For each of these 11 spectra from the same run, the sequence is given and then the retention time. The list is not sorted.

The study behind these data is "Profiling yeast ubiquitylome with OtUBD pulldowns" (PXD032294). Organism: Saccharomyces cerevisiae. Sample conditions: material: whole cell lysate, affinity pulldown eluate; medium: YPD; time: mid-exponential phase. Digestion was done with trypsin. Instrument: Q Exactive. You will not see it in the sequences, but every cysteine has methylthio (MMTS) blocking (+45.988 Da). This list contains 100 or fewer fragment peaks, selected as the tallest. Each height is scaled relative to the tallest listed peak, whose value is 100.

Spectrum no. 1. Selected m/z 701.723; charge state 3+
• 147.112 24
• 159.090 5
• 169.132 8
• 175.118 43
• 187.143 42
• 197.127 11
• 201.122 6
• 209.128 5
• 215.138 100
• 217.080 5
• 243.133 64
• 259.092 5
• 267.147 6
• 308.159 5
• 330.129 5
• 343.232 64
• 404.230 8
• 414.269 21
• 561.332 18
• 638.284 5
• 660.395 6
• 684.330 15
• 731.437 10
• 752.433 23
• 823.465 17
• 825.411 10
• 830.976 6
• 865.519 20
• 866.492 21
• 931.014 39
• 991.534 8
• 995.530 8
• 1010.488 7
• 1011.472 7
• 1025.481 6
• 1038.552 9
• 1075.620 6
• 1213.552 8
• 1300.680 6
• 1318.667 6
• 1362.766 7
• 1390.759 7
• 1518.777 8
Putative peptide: LEEAAARPLSLEYVFAPVK - 99%
Identified fragments: y1+ (147.112), y3+ (343.232), y4+ (414.269), y5+ (561.332), y6+ (660.395), y7+ (823.465), y12+ (1362.766), y15++ (830.976), y16++ (866.492), y17++ (931.014), y18++ (995.530), b2+ (243.133), b10+ (1038.552), a2+ (215.138), internal-PV-CO (169.132), internal-PV (197.127), internal-LS (201.122), internal-EE (259.092), internal-EEA (330.129)
RT: 143.0 min

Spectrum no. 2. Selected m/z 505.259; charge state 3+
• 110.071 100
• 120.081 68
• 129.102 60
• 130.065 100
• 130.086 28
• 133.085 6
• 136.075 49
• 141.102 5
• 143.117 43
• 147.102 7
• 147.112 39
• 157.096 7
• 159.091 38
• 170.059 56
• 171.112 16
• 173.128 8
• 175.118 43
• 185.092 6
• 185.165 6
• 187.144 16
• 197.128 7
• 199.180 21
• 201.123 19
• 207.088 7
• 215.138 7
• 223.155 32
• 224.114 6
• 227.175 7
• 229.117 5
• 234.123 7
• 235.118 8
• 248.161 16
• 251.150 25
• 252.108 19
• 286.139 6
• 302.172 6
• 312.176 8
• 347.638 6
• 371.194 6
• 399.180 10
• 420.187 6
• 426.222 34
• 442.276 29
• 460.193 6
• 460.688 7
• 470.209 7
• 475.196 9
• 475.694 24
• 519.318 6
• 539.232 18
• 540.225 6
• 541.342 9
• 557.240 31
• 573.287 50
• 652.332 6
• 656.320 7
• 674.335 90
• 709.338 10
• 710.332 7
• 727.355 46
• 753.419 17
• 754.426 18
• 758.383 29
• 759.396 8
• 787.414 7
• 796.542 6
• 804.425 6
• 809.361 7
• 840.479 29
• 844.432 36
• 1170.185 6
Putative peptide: HNFASLGLTFNHR - 99%
Identified fragments: y1+ (175.118), y2+ (312.176), y3+ (426.222), y4+ (573.287), y5+ (674.335), y6+ (787.414), y7+ (844.432), b2+ (252.108), b3+ (399.180), b4+ (470.209), b5+ (557.240), b7+ (727.355), y5-H2O+ (656.320), b5-H2O+ (539.232), b5-NH3+ (540.225), b6-H2O+ (652.332), b7-H2O+ (709.338), b7-NH3+ (710.332), a2+ (224.114), internal-LG-CO (143.117), internal-LG (171.112), internal-SL-CO (173.128), internal-LT-CO (187.144), internal-LT-H2O (197.128), internal-SL (201.123), internal-LT (215.138), internal-NFAS (420.187), imm. H (110.071), imm. F (120.081)
RT: 93.5 min

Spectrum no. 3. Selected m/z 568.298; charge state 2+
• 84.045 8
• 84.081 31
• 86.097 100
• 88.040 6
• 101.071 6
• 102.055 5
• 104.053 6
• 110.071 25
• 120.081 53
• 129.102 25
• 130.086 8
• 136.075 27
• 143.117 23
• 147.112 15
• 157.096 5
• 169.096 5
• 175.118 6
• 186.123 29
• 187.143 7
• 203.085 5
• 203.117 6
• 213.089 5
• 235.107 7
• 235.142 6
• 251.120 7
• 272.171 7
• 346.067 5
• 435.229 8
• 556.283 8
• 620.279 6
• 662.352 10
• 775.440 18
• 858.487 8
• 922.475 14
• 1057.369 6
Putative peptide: NVM[Oxidation]LNIYPR - 99%
Identified fragments: y1+ (175.118), y2+ (272.171), y3+ (435.229), y5+ (662.352), y6+ (775.440), y7+ (922.475), a2+ (186.123), imm. L/I (86.097), imm. M (104.053), imm. Y (136.075)
RT: 90.5 min

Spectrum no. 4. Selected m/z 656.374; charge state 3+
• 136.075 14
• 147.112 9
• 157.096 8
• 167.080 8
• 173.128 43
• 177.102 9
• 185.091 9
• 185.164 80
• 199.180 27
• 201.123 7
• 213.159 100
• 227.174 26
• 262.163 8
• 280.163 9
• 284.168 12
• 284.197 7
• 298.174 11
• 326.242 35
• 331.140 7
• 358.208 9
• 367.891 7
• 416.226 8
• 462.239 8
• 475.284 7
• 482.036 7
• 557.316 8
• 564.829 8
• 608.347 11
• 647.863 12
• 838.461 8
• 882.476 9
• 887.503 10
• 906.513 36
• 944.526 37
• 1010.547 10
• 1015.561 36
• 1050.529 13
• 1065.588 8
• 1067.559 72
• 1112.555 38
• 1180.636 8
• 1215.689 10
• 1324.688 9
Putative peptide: VLILGFGSIGQNIGSNLHK - 99%
Identified fragments: y1+ (147.112), y2+ (284.168), y8+ (882.476), y10+ (1067.559), y11+ (1180.636), y13+ (1324.688), b2+ (213.159), b3+ (326.242), y10-NH3+ (1050.529), a2+ (185.164), internal-SI-CO (173.128), internal-LI-CO (199.180), internal-SI (201.123), internal-LI (227.174), internal-ILG (284.197)
RT: 146.8 min

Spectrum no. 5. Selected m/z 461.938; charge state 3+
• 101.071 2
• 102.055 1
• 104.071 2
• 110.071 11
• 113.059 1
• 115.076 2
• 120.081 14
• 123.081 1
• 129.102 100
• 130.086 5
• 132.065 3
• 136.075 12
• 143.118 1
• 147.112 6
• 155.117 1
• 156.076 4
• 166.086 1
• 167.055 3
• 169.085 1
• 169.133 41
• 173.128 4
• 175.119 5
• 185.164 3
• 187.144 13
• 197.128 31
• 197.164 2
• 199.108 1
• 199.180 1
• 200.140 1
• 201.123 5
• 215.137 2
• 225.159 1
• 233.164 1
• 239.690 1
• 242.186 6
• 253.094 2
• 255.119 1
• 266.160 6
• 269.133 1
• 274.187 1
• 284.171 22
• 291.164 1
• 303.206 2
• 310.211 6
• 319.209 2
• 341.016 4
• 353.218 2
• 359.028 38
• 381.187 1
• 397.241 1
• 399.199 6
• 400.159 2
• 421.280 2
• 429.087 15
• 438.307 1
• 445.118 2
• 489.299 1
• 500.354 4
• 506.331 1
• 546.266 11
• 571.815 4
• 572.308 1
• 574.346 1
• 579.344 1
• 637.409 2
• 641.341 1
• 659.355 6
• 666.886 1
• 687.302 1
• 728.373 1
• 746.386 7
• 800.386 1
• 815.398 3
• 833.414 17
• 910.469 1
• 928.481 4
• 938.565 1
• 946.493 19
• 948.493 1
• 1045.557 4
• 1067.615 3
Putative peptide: LKPVISSLFDHK - 99%
Identified fragments: y1+ (147.112), y2+ (284.171), y3+ (399.199), y4+ (546.266), y5+ (659.355), y6+ (746.386), y7+ (833.414), y8+ (946.493), y9+ (1045.557), y10++ (571.815), b2+ (242.186), b4+ (438.307), y1-H2O+ (129.102), y1-NH3+ (130.086), y2-H2O+ (266.160), y3-H2O+ (381.187), y5-H2O+ (641.341), y6-H2O+ (728.373), y7-H2O+ (815.398), y8-H2O+ (928.481), b2-NH3+ (225.159), b4-NH3+ (421.280), internal-PVI (310.211), internal-PVIS (397.241), internal-FDH (400.159), imm. H (110.071), imm. F (120.081)
RT: 102.7 min

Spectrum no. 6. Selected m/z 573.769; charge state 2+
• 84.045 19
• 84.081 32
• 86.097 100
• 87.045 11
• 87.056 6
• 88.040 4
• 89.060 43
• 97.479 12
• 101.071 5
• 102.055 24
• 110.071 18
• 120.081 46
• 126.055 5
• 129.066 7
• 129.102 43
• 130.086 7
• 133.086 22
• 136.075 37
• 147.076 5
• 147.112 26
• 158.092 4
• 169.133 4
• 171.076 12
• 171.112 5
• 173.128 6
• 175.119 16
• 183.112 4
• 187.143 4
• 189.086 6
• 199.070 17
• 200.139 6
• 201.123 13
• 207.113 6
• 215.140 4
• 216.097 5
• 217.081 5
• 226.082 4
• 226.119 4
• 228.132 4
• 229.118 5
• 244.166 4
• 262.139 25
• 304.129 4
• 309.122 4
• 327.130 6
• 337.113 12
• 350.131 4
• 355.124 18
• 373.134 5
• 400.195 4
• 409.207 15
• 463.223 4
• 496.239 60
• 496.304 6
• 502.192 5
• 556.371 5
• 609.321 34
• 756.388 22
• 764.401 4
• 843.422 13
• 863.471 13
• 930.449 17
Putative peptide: ESSSFISFDK - 99%
Identified fragments: y1+ (147.112), y2+ (262.139), y3+ (409.207), y4+ (496.239), y5+ (609.321), y6+ (756.388), y7+ (843.422), y8+ (930.449), b2+ (217.081), y1-H2O+ (129.102), y1-NH3+ (130.086), b2-H2O+ (199.070), b4-H2O+ (373.134), a1+ (102.055), a2+ (189.086), internal-IS-CO (173.128), internal-IS-H2O (183.112), internal-IS (201.123), internal-SFD (350.131), imm. E-H2O (84.045), imm. K-NH3 (84.081), imm. L/I (86.097), imm. D (88.040), imm. F (120.081)
RT: 92.8 min

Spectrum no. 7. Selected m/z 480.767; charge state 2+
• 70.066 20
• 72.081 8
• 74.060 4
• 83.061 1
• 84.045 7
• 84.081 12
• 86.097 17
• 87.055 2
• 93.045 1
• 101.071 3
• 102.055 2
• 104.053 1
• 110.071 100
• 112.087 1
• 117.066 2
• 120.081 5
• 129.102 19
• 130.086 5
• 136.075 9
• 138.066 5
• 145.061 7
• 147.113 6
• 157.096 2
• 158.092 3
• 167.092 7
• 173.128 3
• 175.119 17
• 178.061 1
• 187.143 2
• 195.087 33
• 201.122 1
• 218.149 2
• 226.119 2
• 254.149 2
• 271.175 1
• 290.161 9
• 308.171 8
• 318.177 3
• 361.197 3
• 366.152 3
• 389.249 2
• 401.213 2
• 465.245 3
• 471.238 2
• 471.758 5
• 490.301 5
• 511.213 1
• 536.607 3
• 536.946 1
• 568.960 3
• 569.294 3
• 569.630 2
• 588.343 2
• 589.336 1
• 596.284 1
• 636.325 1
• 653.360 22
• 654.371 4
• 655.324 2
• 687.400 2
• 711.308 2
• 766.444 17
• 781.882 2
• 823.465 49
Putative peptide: HGIYTTLR - 99%
Identified fragments: y1+ (175.119), y3+ (389.249), y4+ (490.301), y5+ (653.360), y6+ (766.444), y7+ (823.465), b2+ (195.087), b3+ (308.171), b4+ (471.238), y1-NH3+ (158.092), y2-NH3+ (271.175), y5-H2O++ (318.177), b3-H2O+ (290.161), b6-H2O+ (655.324), a2+ (167.092), p-H2O++ (471.758), imm. T (74.060), imm. L/I (86.097), imm. H (110.071), imm. R-NH3 (112.087), imm. Y (136.075)
RT: 48.2 min

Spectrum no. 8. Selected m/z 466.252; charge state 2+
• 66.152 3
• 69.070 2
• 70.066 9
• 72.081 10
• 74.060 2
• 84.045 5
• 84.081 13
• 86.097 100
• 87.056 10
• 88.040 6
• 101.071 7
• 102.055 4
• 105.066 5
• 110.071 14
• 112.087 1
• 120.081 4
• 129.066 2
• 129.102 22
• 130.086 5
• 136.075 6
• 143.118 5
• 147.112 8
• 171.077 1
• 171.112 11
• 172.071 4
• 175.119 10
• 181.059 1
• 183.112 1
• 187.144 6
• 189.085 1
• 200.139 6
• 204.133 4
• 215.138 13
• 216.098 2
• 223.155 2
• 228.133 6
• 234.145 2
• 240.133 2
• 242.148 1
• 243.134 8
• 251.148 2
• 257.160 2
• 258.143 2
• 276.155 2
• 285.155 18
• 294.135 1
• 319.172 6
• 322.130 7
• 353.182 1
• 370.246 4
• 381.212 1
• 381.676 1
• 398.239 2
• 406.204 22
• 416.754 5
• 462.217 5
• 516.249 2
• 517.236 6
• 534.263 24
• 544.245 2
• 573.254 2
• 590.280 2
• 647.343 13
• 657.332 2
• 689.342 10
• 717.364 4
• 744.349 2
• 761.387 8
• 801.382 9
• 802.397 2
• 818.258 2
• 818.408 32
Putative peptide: IGNLQSGSR - 99%
Identified fragments: y1+ (175.119), y3+ (319.172), y4+ (406.204), y5+ (534.263), y6+ (647.343), y7+ (761.387), y8+ (818.408), b2+ (171.112), b3+ (285.155), b4+ (398.239), y5-H2O+ (516.249), y5-NH3+ (517.236), y8-NH3+ (801.382), b4-NH3+ (381.212), a2+ (143.118), a3+ (257.160), a4+ (370.246), internal-GN (172.071), internal-NL-CO (200.139), internal-QS (216.098), internal-NL (228.133), internal-LQ (242.148), imm. Q-NH3 (84.045), imm. L/I (86.097), imm. N (87.056), imm. Q (101.071), imm. R-NH3 (112.087)
RT: 32.1 min

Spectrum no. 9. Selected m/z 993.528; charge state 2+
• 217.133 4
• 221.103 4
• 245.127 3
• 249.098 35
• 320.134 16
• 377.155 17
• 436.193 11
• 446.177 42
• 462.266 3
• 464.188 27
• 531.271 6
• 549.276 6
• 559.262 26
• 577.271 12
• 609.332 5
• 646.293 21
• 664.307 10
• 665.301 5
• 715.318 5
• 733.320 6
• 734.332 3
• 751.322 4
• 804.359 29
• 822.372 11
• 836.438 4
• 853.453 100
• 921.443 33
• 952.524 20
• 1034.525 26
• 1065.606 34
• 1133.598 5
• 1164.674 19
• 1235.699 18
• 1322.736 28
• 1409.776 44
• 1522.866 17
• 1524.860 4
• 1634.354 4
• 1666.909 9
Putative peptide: [Gln->pyro-Glu]-QHAGSLSSAVLVPFFLSSR - 99%
Identified fragments: y4+ (462.266), y5+ (609.332), y7+ (853.453), y8+ (952.524), y9+ (1065.606), y10+ (1164.674), y12+ (1322.736), y13+ (1409.776), y14+ (1522.866), y16+ (1666.909), b2+ (249.098), b3+ (320.134), b4+ (377.155), b5+ (464.188), b6+ (577.271), b7+ (664.307), b9+ (822.372), b10+ (921.443), b11+ (1034.525), b12+ (1133.598), y2-NH3+ (245.127), b5-H2O+ (446.177), b6-H2O+ (559.262), b7-H2O+ (646.293), b8-H2O+ (733.320), b9-H2O+ (804.359), a2+ (221.103), a5+ (436.193), a6+ (549.276)
RT: 161.2 min

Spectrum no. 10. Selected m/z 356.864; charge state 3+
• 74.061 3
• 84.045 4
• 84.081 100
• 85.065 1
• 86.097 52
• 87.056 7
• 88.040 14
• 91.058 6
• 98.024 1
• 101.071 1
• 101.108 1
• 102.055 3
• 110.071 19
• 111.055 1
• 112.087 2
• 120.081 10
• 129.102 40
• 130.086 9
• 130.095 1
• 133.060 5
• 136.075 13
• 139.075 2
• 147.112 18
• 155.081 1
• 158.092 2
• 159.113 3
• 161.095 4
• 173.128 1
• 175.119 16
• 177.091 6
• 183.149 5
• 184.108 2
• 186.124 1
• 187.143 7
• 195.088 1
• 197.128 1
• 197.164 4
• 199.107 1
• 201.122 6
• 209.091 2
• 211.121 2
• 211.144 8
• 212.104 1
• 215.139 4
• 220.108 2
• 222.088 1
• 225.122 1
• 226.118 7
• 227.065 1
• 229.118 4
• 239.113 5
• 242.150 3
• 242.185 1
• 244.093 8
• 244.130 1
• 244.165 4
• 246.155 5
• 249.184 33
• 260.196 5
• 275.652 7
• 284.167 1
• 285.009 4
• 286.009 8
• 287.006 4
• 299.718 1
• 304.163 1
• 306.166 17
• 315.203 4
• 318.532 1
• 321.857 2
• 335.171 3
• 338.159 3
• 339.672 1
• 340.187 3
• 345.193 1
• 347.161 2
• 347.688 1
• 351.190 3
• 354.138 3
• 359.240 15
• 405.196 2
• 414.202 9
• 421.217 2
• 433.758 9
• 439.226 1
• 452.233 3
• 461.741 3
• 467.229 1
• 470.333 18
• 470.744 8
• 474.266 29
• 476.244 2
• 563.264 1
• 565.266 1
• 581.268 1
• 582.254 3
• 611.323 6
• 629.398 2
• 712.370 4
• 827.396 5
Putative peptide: KLDTHDLAR - 99%
Identified fragments: y1+ (175.119), y2+ (246.155), y3+ (359.240), y4+ (474.266), y5+ (611.323), y5++ (306.166), y6+ (712.370), y7+ (827.396), y7++ (414.202), y8++ (470.744), b2+ (242.185), y1-NH3+ (158.092), y6-H2O++ (347.688), y7-H2O++ (405.196), y8-H2O++ (461.741), b3-NH3+ (340.187), b6-NH3++ (347.161), b8-NH3++ (439.226), a1+ (101.108), p-NH3+++ (351.190), internal-DTH (354.138), imm. T (74.061), imm. K-NH3 (84.081), imm. L/I (86.097), imm. D (88.040), imm. H (110.071), imm. R-NH3 (112.087)
RT: 36.8 min

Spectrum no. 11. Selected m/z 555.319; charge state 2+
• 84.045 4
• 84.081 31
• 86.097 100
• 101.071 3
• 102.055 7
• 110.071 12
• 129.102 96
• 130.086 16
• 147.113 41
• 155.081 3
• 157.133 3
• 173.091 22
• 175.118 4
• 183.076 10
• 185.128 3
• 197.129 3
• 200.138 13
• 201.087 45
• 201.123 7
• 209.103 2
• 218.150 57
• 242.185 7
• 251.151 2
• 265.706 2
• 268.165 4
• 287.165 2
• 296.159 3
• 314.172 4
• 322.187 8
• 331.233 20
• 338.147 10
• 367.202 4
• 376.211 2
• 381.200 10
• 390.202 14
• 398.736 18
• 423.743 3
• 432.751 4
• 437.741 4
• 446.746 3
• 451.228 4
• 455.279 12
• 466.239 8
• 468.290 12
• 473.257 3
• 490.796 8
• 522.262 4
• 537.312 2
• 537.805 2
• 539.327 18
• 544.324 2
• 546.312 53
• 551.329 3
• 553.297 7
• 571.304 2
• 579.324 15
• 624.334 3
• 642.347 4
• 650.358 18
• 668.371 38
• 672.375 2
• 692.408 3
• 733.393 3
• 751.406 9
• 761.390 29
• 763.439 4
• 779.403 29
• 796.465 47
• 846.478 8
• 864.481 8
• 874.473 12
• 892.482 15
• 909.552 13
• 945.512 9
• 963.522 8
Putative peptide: EAIKEAHIAK - 99%
Identified fragments: y1+ (147.113), y2+ (218.150), y3+ (331.233), y4+ (468.290), y5+ (539.327), y6+ (668.371), y7+ (796.465), y7++ (398.736), y8+ (909.552), y8++ (455.279), y9++ (490.796), b2+ (201.087), b3+ (314.172), b5+ (571.304), b6+ (642.347), b7+ (779.403), b7++ (390.202), b8+ (892.482), b8++ (446.746), b9+ (963.522), y1-H2O+ (129.102), y1-NH3+ (130.086), y2-H2O+ (200.138), y2-NH3+ (201.123), y6-H2O+ (650.358), b2-H2O+ (183.076), b3-H2O+ (296.159), b5-H2O+ (553.297), b6-H2O+ (624.334), b7-H2O+ (761.390), b7-H2O++ (381.200), b8-H2O+ (874.473), b8-H2O++ (437.741), b9-H2O+ (945.512), b9-H2O++ (473.257), a1+ (102.055), a2+ (173.091), a7+ (751.406), p-H2O++ (546.312), internal-AI-CO (157.133), internal-AI (185.128), internal-AH (209.103), internal-IK (242.185), internal-HI (251.151), internal-AHI (322.187), internal-EAH (338.147), internal-EAHI (451.228), internal-KEAH (466.239), imm. E-H2O (84.045), imm. K-NH3 (84.081), imm. L/I (86.097), imm. H (110.071)
RT: 30.5 min